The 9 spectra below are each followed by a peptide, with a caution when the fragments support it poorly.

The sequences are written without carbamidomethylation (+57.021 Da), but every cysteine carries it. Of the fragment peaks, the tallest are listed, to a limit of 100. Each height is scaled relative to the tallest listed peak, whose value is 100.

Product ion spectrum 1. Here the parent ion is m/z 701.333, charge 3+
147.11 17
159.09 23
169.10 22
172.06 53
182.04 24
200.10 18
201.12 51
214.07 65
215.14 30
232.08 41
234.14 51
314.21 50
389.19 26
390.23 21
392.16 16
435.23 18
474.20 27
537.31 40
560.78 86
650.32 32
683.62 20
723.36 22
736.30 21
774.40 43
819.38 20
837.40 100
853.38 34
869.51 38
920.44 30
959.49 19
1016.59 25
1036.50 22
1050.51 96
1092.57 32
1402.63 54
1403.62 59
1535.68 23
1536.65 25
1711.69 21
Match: FGGEVM[+15.9949]SLTQAQNDAFGVSK
Conf.: 90%
Modifications: oxidation on M6
Molecular formula: C90H140N24O32S
Calculated monoisotopic mass: 2100.9786 Da
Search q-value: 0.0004
Source protein: TonB-linked outer membrane protein, SusC/RagA family (SAMN05444388_10228, A0A1M5IBV6)
Measured neutral mass: 2100.977 Da
Peak identities:
ion	m/z
y8	837.40
y2	234.14
y5	537.31
y10	1036.50
y7	723.36
y4	390.23
b8-H2O	819.38
y1	147.11

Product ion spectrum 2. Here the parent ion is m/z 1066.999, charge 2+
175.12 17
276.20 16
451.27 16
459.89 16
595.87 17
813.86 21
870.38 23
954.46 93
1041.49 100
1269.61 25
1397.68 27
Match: AGYGTTGQQDISPQYDYLR
Conf.: 90%
Modifications: none
Molecular formula: C93H137N25O33
Calculated monoisotopic mass: 2131.9811 Da
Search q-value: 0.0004
Source protein: SusC-like TonB-dependent receptor (Fjoh_1405, A5FK31)
Measured neutral mass: 2131.983 Da
Peak identities:
ion	m/z
y8	1041.49
y7	954.46
y11	1397.68
y10	1269.61
y1	175.12
y3	451.27

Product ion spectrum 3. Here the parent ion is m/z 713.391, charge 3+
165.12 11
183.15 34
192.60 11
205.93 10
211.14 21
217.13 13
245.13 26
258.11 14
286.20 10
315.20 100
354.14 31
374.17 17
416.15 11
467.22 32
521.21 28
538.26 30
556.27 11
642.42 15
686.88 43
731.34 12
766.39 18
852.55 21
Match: EQNLAPLPFEM[+15.9949]PLTLIPAK
Conf.: 90%
Modifications: oxidation on M11
Molecular formula: C99H160N22O28S
Calculated monoisotopic mass: 2137.1493 Da
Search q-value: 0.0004
Source protein: Type IV secretory pathway, VirJ component (SAMN05444388_104401, A0A1M5N351)
Measured neutral mass: 2137.151 Da
Peak identities:
ion	m/z
y3	315.20
y12^2	686.88
internal PL-CO	183.15
b4-H2O	467.22
b3-H2O	354.14
b5-H2O	538.26
internal PFEM[+15.9949]	521.21
internal PF	245.13
y8	852.55
internal PL	211.14
internal PFE	374.17
y6	642.42
b2	258.11
internal PF-CO	217.13
internal PLPFEM[+15.9949]	731.34
b5	556.27

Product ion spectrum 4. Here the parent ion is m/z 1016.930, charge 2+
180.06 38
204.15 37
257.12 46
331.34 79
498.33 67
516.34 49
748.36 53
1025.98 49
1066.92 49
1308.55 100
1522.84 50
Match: NAASM[+15.9949]SFTTNEDTGANETR
Conf.: 60%
Measured neutral mass: 2031.845 Da
Peak identities:
ion	m/z
y12	1308.55
y7	748.36
b3	257.12

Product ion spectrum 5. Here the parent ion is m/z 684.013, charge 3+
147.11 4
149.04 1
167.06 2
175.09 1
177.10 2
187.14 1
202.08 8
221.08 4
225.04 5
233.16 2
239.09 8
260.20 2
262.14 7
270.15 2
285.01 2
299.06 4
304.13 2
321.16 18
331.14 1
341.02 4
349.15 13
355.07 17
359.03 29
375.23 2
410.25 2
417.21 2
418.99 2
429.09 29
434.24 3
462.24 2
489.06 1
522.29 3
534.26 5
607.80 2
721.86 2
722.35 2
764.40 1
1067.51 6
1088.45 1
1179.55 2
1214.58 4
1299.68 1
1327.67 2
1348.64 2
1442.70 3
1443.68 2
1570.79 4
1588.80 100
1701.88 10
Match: SGGFIPGVRPGAETSDFLDK
Conf.: 90%
Modifications: none
Molecular formula: C91H140N24O30
Calculated monoisotopic mass: 2049.0167 Da
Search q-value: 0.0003
Source protein: Protein translocase subunit SecY (secY, A0A1M7D911)
Measured neutral mass: 2049.017 Da
Peak identities:
ion	m/z
y15	1588.80
a4	321.16
b4	349.15
y16	1701.88
b3	202.08
y2	262.14
y1	147.11
y15-H2O	1570.79
a5	434.24
y4	522.29
y11	1179.55
y3	375.23
internal PGVR	410.25
b5	462.24
b4-H2O	331.14

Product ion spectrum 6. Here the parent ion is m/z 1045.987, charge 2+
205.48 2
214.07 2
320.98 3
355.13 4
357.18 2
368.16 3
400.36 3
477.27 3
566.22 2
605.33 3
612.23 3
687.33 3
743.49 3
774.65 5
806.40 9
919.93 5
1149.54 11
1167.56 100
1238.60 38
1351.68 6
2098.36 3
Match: FGYEDQLAPTYSNQTQTK
Conf.: 90%
Modifications: none
Molecular formula: C92H135N23O33
Calculated monoisotopic mass: 2089.9593 Da
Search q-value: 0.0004
Source protein: TonB-dependent receptor (Fjoh_3901, A5FD15)
Measured neutral mass: 2089.959 Da
Peak identities:
ion	m/z
y10	1167.56
y11	1238.60
y7	806.40
y12	1351.68
b3	368.16
y5	605.33
b5	612.23
y4	477.27
internal DQL	357.18

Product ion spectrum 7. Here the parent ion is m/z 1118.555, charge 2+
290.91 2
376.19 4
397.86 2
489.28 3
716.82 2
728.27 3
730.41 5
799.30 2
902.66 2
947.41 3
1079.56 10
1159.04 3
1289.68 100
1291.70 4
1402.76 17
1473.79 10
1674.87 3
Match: AFNDNNSALPISFDQILNSR
Conf.: 90%
Modifications: none
Molecular formula: C97H150N28O33
Calculated monoisotopic mass: 2235.0920 Da
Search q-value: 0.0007
Measured neutral mass: 2235.095 Da
Peak identities:
ion	m/z
y11	1289.68
y12	1402.76
y9	1079.56
y13	1473.79
y6	730.41
y3	376.19
y15	1674.87
y4	489.28
b9	947.41

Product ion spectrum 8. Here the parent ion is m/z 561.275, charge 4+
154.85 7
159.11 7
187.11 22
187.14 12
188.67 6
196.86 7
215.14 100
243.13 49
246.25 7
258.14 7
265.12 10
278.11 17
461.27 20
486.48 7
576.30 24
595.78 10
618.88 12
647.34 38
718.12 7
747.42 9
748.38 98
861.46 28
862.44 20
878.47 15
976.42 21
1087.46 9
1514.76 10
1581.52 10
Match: LTAVFESNDNDYRSLPSWK
Conf.: 60%
Measured neutral mass: 2241.071 Da
Peak identities:
ion	m/z
b2	215.14
b7	748.38
y9^2	576.30
b8	862.44
a2	187.14

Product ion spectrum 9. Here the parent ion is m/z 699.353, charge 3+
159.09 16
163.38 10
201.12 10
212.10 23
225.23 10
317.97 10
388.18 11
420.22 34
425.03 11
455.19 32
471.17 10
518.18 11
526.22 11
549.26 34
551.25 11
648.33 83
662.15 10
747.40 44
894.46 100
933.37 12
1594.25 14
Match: WTYIAPNQDIFVVESGTR
Conf.: 90%
Modifications: none
Molecular formula: C96H142N24O29
Calculated monoisotopic mass: 2095.0375 Da
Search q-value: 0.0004
Source protein: L-sorbosone dehydrogenase (BKM63_03465, A0A1J7CUI6)
Measured neutral mass: 2095.037 Da
Peak identities:
ion	m/z
y8	894.46
y6	648.33
y7	747.40
y4	420.22
y5	549.26
internal PNQD	455.19
internal PN	212.10
immonium W	159.09

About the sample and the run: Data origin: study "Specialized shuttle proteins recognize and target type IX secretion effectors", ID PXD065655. Origin (species): Flavobacterium johnsoniae. The digestion used trypsin. Tandem mass spectra were obtained on Q Exactive Plus. Where isotope peaks gave a fragment's charge, it was converted to its singly charged m/z.